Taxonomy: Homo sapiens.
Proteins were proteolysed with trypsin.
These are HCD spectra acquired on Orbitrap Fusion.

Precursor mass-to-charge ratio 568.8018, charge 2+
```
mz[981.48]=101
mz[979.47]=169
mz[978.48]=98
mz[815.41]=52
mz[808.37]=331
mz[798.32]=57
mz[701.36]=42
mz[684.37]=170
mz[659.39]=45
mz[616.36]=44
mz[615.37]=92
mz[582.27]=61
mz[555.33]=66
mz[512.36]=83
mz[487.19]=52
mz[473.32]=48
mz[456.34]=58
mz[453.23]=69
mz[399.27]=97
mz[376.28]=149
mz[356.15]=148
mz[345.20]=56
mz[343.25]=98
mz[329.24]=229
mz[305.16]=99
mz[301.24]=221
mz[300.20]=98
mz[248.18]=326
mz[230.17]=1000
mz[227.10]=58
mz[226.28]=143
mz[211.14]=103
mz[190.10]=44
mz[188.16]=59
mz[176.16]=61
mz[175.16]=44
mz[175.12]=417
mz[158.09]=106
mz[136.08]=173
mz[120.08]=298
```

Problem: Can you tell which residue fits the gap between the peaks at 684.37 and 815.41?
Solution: Subtraction gives 131.04, which matches the residue mass of methionine (M) (131.04).

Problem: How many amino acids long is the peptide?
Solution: The peptide has 7 residues.

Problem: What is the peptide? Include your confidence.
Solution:
1) (tmt)-VPEEMFR (confidence 99%)

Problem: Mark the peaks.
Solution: F immonium at 120.08, y1-NH3 at 158.09, y1 at 175.12, whole tag at 230.17, a1 at 301.24, y2-NH3 at 305.16, b1 at 329.24, internal PEE at 356.15, y3 at 453.23, internal PEEM at 487.19, b3 at 555.33, y4 at 582.27, b4 at 684.37, y6 at 808.37, b5 at 815.41

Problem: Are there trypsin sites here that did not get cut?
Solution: Count: 0.

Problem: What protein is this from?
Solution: PAX-interacting protein 1 (PAXIP1, Q6ZW49), residues 8 to 14.